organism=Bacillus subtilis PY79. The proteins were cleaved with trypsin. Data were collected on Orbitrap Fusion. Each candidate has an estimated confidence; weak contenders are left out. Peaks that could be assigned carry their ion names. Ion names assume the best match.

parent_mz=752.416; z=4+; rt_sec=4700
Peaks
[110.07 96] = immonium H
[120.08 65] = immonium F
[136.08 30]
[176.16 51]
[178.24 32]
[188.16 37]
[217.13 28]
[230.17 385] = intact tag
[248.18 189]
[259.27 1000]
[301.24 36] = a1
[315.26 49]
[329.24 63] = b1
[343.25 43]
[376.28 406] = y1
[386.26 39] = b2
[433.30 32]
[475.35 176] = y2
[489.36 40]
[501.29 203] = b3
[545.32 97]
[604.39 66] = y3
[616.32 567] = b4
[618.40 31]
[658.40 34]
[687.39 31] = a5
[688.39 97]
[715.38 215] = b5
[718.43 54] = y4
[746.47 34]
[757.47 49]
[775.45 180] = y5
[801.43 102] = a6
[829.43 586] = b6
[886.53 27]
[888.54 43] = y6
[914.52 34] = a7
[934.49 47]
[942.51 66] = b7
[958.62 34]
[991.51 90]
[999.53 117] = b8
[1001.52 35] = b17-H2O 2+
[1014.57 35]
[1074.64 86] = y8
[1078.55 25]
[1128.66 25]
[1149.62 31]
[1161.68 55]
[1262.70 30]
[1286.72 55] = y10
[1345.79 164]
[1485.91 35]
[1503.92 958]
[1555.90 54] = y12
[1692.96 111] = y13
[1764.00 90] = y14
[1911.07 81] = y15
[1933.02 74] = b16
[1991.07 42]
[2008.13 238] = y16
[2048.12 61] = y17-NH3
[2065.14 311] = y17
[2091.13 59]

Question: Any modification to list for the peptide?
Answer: Yes, it is modified: a TMT 6/10/11-plex tag on the N-terminus, deamidation on N3 and a TMT 6/10/11-plex tag on K24.

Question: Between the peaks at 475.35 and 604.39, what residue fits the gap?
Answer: Spacing 129.04 -> glutamate (E), residue mass 129.04.

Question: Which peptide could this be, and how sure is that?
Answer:
1. (tmt)-VGN(deam)DVNIGPFAHIRPDSVIGNEVK(tmt) (99%)

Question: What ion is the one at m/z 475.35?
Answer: The ion y2 gives the peak at m/z 475.35; it corresponds to the last 2 residues (VK), charge 1+.

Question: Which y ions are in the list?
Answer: y1, y2, y3, y4, y5, y6, y8, y10, y12, y13, y14, y15, y16 and y17.